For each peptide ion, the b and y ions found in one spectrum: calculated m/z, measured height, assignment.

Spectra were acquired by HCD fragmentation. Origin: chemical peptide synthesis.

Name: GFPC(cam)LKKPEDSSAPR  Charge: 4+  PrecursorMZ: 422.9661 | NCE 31
1) mass=175.119;height=6 <y1>
2) mass=205.097;height=8 <b2>
3) mass=272.172;height=15 <y2>
4) mass=343.209;height=4 <y3>
5) mass=429.701;height=13 <y8 2+>
6) mass=430.241;height=5 <y4>
7) mass=463.238;height=10 <y12 3+>
8) mass=493.749;height=12 <y9 2+>
9) mass=495.589;height=100 <y13 3+>
10) mass=517.273;height=19 <y5>
11) mass=557.796;height=7 <y10 2+>
12) mass=614.338;height=14 <y11 2+>
13) mass=632.300;height=14 <y6>
14) mass=694.354;height=31 <y12 2+>
15) mass=761.342;height=6 <y7>
16) mass=858.395;height=31 <y8>
17) mass=986.490;height=5 <y9>
18) mass=1114.585;height=1 <y10>

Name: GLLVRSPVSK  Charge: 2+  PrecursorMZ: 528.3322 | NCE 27
1) mass=147.113;height=40 <y1>
2) mass=171.113;height=21 <b2>
3) mass=234.145;height=85 <y2>
4) mass=284.197;height=19 <b3>
5) mass=333.213;height=2 <y3>
6) mass=362.229;height=6 <b7 2+>
7) mass=383.265;height=2 <b4>
8) mass=386.737;height=8 <y7 2+>
9) mass=411.763;height=2 <b8 2+>
10) mass=430.266;height=8 <y4>
11) mass=443.279;height=47 <y8 2+>
12) mass=455.279;height=5 <b9 2+>
13) mass=499.821;height=7 <y9 2+>
14) mass=517.298;height=10 <y5>
15) mass=539.366;height=12 <b5>
16) mass=626.398;height=10 <b6>
17) mass=673.399;height=16 <y6>
18) mass=772.468;height=29 <y7>
19) mass=822.520;height=100 <b8>
20) mass=885.552;height=26 <y8>
21) mass=909.552;height=42 <b9>

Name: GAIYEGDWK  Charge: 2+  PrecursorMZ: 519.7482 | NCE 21
1) mass=129.066;height=7 <b2>
2) mass=147.113;height=2 <y1>
3) mass=242.150;height=32 <b3>
4) mass=333.192;height=9 <y2>
5) mass=399.177;height=5 <y6 2+>
6) mass=405.213;height=6 <b4>
7) mass=448.219;height=2 <y3>
8) mass=455.719;height=56 <y7 2+>
9) mass=491.237;height=3 <y8 2+>
10) mass=505.241;height=17 <y4>
11) mass=534.256;height=5 <b5>
12) mass=634.283;height=34 <y5>
13) mass=706.304;height=2 <b7>
14) mass=797.346;height=100 <y6>
15) mass=892.384;height=1 <b8>
16) mass=910.430;height=15 <y7>

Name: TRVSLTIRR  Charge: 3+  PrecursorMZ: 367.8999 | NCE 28
1) mass=175.119;height=58 <y1>
2) mass=373.238;height=25 <y6 2+>
3) mass=422.772;height=100 <y7 2+>
4) mass=444.257;height=50 <b4>
5) mass=464.290;height=33 <b8 2+>
6) mass=557.341;height=33 <b5>
7) mass=658.388;height=17 <b6>

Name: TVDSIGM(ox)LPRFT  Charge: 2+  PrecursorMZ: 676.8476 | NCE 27
1) mass=201.123;height=35 <b2>
2) mass=267.134;height=2 <y2>
3) mass=316.150;height=18 <b3>
4) mass=403.182;height=18 <b4>
5) mass=423.235;height=4 <y3>
6) mass=475.760;height=4 <y8 2+>
7) mass=516.266;height=4 <b5>
8) mass=519.276;height=2 <y9 2+>
9) mass=520.288;height=49 <y4>
10) mass=543.784;height=1 <b10 2+>
11) mass=573.288;height=2 <b6>
12) mass=576.790;height=3 <y10 2+>
13) mass=617.318;height=2 <b11 2+>
14) mass=626.324;height=2 <y11 2+>
15) mass=633.372;height=15 <y5>
16) mass=720.323;height=4 <b7>
17) mass=780.407;height=11 <y6>
18) mass=833.407;height=4 <b8>
19) mass=837.429;height=100 <y7>
20) mass=950.513;height=17 <y8>
21) mass=1037.545;height=22 <y9>
22) mass=1086.561;height=1 <b10>
23) mass=1152.572;height=70 <y10>